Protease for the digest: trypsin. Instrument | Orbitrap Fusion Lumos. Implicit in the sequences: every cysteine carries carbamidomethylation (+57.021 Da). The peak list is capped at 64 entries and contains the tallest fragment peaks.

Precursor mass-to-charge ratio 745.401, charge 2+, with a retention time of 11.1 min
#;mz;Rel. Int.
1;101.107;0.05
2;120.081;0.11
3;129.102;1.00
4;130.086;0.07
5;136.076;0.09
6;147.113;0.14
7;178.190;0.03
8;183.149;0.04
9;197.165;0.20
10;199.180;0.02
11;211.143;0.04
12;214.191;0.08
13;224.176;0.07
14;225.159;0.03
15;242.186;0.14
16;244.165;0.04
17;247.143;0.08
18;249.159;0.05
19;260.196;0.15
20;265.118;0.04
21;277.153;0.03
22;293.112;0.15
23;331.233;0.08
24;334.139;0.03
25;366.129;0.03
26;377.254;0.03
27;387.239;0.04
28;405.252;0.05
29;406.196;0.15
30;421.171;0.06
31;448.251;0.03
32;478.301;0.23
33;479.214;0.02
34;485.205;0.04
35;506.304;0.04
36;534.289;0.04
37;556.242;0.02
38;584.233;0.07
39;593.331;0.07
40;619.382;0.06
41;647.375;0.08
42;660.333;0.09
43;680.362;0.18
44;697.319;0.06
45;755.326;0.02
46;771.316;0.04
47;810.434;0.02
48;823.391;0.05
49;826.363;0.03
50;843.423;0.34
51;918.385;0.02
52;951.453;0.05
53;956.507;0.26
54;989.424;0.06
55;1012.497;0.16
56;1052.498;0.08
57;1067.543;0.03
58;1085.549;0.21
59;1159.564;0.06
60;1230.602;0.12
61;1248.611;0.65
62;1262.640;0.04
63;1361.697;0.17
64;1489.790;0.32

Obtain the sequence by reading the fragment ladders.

The precursor at m/z 745.401, charge 2+, has a neutral mass of 1488.787 Da.

In the y series, reading runs from the C-terminus and begins at water plus a proton (19.018):
y1 147.113: +128.095 = K
y2 260.196: +113.083 = L/I
y3 331.233: +71.037 = A
y4 478.301: +147.068 = F
y5 593.331: +115.030 = D
y6 680.362: +87.031 = S
y7 843.423: +163.061 = Y
y8 956.507: +113.084 = L/I
y9 1085.549: +129.042 = E
y10 1248.611: +163.062 = Y
y11 1361.697: +113.086 = L/I
Final y -> MH+: 128.10 = K

In the b series, reading runs from the N-terminus and begins at a proton (1.007):
b2 242.186: +241.179 = tentatively K + L/I, order unknown
b3 405.252: +163.066 = Y
b4 534.289: +129.037 = E
b5 647.375: +113.086 = L/I
b6 810.434: +163.059 = Y
b8 1012.497: +202.063 = tentatively A + M, or D + S, order unknown
b9 1159.564: +147.067 = F
b10 1230.602: +71.038 = A
Remainder from the last b ion to MH+ minus water: 241.18 = tentatively K + L/I, order unknown

The peptide KIYEIYSDFALK is the match, with a theoretical mass of 1488.786 Da. The masses do not tell L from I, so that choice is not read from the ladders.

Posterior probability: 99%
Peak identities: 101.107 a1; 120.081 imm(F); 129.102 y1-H2O; 130.086 y1-NH3; 136.076 imm(Y); 147.113 y1; 214.191 a2; 224.176 b2-H2O; 225.159 b2-NH3; 242.186 b2; 249.159 int(IY-CO); 260.196 y2; 265.118 int(YE-CO); 277.153 int(IY); 293.112 int(YE); 331.233 y3; 334.139 int(DFA); 366.129 int(YSD); 377.254 a3; 387.239 b3-H2O; 405.252 b3; 406.196 int(IYE); 421.171 int(SDFA); 478.301 y4; 479.214 int(IYSD); 534.289 b4; 593.331 y5; 619.382 a5; 647.375 b5; 680.362 y6; 810.434 b6; 843.423 y7; 956.507 y8; 1012.497 b8; 1067.543 y9-H2O; 1085.549 y9; 1159.564 b9; 1230.602 b10; 1248.611 y10; 1361.697 y11; 1489.790 precursor